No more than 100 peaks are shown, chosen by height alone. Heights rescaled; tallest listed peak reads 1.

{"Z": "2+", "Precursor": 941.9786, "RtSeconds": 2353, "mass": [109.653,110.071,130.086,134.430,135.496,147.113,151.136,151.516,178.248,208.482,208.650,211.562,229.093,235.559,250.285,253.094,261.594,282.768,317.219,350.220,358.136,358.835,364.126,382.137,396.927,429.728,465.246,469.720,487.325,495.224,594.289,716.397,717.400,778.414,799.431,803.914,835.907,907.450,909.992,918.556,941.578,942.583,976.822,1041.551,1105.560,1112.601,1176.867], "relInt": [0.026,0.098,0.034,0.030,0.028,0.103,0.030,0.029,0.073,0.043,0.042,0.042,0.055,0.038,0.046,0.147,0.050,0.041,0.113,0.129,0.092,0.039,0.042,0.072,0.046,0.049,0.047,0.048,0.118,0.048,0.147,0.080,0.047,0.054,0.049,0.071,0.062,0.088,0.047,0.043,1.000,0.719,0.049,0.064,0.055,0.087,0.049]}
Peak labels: 147.113 = y1; 317.219 = y3; 487.325 = y5; 716.397 = y8; 1105.560 = y11; 835.907 = y16 2+; 350.220 = b3; 465.246 = b4; 594.289 = b5; 778.414 = b7; 907.450 = b8; 130.086 = y1-NH3; 799.431 = y9-CH4SO; 1112.601 = y12-CH4SO; 803.914 = y16-CH4SO 2+; 909.992 = parent-CH4SO 2+; 253.094 = HD internal; 364.126 = HDE-H2O internal; 382.137 = HDE internal; 495.224 = HDEL internal; 110.071 = immonium H; 717.400 = y8 13C
Likeliest peptide: IVHDELAELM[+15.9949]GGDAVGIK
ID confidence: 99%
Lower-ranked matches: none in contention
PTMs: oxidation on M10
Backbone bonds with an ion: 10 of 17
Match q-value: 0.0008
Source protein: Signal recognition particle protein (ffh, A0A2M8TPJ8)
Species: Prevotella intermedia
Precursor neutral mass: 1881.943 Da

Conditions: Organism: Prevotella intermedia ATCC 25611 = DSM 20706. Sample conditions: strain: ATCC 25611. The proteins were cleaved with trypsin. Acquisition was done on Orbitrap Fusion Lumos.